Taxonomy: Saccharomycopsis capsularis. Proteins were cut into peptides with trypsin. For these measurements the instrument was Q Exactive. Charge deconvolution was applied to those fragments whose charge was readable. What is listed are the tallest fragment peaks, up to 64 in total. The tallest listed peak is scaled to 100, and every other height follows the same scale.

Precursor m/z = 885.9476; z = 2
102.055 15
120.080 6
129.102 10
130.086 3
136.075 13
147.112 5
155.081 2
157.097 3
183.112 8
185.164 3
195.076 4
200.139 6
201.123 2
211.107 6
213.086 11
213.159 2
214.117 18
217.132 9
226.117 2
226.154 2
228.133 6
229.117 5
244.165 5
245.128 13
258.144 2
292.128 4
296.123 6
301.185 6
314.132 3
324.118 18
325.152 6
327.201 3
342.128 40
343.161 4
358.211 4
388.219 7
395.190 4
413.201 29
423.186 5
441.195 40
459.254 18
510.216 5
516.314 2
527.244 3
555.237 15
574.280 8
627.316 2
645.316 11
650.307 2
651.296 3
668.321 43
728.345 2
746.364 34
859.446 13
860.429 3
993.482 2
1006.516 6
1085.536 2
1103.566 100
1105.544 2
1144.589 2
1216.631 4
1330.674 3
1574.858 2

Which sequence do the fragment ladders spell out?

At charge 2+, a precursor m/z of 885.9476 gives a neutral mass of 1769.881 Da.

From the C-terminus, the y series, with water plus one proton (19.018) as its origin:
y1 147.112: +128.094 = K
y2 244.165: +97.053 = P
y3 301.185: +57.020 = G
y4 388.219: +87.034 = S
y5 459.254: +71.035 = A
y6 574.280: +115.026 = D
y7 645.316: +71.036 = A
y8 746.364: +101.048 = T
y9 859.446: +113.082 = L/I
y10 1006.516: +147.070 = F
y11 1103.566: +97.050 = P
MH+ exceeds the last y ion by 667.32, corresponding to unidentified residues

For the b series, read from the N-terminus and start from a proton (1.007):
b2 213.086: +212.079 = tentatively D + P, order unknown
b3 342.128: +129.042 = E
b4 441.195: +99.067 = V
b5 555.237: +114.042 = N
b6 668.321: +113.084 = L/I

From these steps alone: <212.079>EVNLPFLTADASGPK. L is written for L/I.

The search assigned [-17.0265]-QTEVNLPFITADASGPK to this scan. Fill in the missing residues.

Gap 212.079 -> [-17.0265]-QT (212.080)
The peptide's calculated mass is 1769.884 Da.

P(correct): 99%
Marked peaks:
mz,ion
102.055,immonium E
120.080,immonium F
129.102,y1-H2O
130.086,y1-NH3
147.112,y1
155.081,GP internal
195.076,b2-H2O
200.139,NL-CO internal
201.123,EV-CO internal
211.107,EV-H2O internal
213.086,b2
214.117,VN internal
217.132,PF-CO internal
226.154,y2-H2O
228.133,NL internal
229.117,EV internal
244.165,y2
245.128,PF internal
301.185,y3
314.132,a3
324.118,b3-H2O
327.201,VNL internal
342.128,b3
343.161,EVN internal
358.211,LPF internal
388.219,y4
413.201,a4
423.186,b4-H2O
441.195,b4
459.254,y5
527.244,a5
555.237,b5
574.280,y6
645.316,y7
650.307,b6-H2O
651.296,b6-NH3
668.321,b6
746.364,y8
859.446,y9
1006.516,y10
1103.566,y11